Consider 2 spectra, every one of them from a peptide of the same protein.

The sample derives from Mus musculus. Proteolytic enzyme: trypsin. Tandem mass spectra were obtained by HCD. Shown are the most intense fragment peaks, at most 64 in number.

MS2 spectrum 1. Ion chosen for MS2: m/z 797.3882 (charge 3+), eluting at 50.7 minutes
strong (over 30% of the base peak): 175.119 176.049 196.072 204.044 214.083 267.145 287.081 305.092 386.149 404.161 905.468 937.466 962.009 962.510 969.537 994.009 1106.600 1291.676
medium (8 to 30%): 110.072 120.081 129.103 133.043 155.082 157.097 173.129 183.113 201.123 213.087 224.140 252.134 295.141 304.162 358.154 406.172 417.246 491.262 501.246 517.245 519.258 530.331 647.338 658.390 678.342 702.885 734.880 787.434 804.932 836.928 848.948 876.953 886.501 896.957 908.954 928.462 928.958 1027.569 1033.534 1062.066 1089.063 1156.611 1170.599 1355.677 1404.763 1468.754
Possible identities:
1) (carb)-C(cam)TVIGGSGFLGQHM(ox)VEQLLER, probability 90%
Peaks accounted for:
| m/z | ion |
|---|---|
| 175.119 | y1 |
| 304.162 | y2 |
| 417.246 | y3 |
| 530.331 | y4 |
| 658.390 | y5 |
| 787.434 | y6 |
| 886.501 | y7 |
| 1033.534 | y8 |
| 1170.599 | y9 |
| 1355.677 | y11 |
| 678.342 | y11^2 |
| 1468.754 | y12 |
| 734.880 | y12^2 |
| 836.928 | y14^2 |
| 908.954 | y16^2 |
| 937.466 | y17^2 |
| 994.009 | y18^2 |
| 204.044 | b1 |
| 305.092 | b2 |
| 404.161 | b3 |
| 517.245 | b4 |
| 969.537 | y8-CH4SO |
| 1106.600 | y9-CH4SO |
| 1291.676 | y11-CH4SO |
| 1404.763 | y12-CH4SO |
| 702.885 | y12-CH4SO^2 |
| 804.932 | y14-CH4SO^2 |
| 876.953 | y16-CH4SO^2 |
| 905.468 | y17-CH4SO^2 |
| 928.462 | y17-H2O^2 |
| 928.958 | y17-NH3^2 |
| 962.009 | y18-CH4SO^2 |
| 287.081 | b2-H2O |
| 386.149 | b3-H2O |
| 176.049 | a1 |
| 173.129 | int(TV-CO) |
| 183.113 | int(TV-H2O) |
| 201.123 | int(TV) |
| 110.072 | imm. H |
| 120.081 | imm. F |
| 133.043 | imm. C(cam) |
| 962.510 | y18-CH4SO^2 isotope |

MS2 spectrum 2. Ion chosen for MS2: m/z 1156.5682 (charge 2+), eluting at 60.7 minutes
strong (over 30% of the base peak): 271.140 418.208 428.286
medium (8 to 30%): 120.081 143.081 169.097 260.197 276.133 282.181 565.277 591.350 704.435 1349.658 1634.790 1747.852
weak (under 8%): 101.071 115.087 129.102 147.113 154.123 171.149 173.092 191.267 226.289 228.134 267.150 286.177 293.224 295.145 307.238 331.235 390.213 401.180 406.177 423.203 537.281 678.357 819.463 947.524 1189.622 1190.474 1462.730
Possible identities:
1) (carb)-VQFFIGDLC(cam)NQQDLYPALK, probability 90%
Peaks accounted for:
| m/z | ion |
|---|---|
| 147.113 | y1 |
| 260.197 | y2 |
| 331.235 | y3 |
| 428.286 | y4 |
| 591.350 | y5 |
| 704.435 | y6 |
| 819.463 | y7 |
| 947.524 | y8 |
| 1189.622 | y10 |
| 1349.658 | y11 |
| 1462.730 | y12 |
| 1634.790 | y14 |
| 143.081 | b1 |
| 271.140 | b2 |
| 418.208 | b3 |
| 565.277 | b4 |
| 678.357 | b5 |
| 129.102 | y1-H2O |
| 401.180 | b3-NH3 |
| 115.087 | a1 |
| 390.213 | a3 |
| 537.281 | a4 |
| 169.097 | int(PA) |
| 267.150 | int(FF-CO) |
| 276.133 | int(QF) |
| 282.181 | int(PAL) |
| 295.145 | int(FF) |
| 423.203 | int(QFF) |
| 101.071 | imm. Q |
| 120.081 | imm. F |

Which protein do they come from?
Sterol-4-alpha-carboxylate 3-dehydrogenase, decarboxylating (Nsdhl, Q9R1J0).

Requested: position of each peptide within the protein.
CTVIGGSGFLGQHMVEQLLER (29-49), VQFFIGDLCNQQDLYPALK (67-85).

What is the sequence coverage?
11% coverage, from 40 of 362 residues.